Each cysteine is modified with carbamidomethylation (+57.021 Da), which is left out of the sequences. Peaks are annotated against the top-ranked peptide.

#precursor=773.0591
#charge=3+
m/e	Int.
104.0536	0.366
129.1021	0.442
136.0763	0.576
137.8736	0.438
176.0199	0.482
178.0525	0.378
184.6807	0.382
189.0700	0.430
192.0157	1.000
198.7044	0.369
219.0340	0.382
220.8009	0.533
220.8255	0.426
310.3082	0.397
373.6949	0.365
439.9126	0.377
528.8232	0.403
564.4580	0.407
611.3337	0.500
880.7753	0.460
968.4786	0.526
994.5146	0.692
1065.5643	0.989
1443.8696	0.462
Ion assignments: 611.3337 [y5]; 968.4786 [y8]; 189.0700 [b2]; 104.0536 [immonium M]
Likeliest peptide: MGAEAVHELLNAIDLEHEIGR (60%); or none of these (40%)

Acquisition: Proteins were cut into peptides with trypsin. The instrument was Orbitrap Fusion. Peaks come from MaxQuant's processed lists, in which most multiply charged fragments are given as 1+.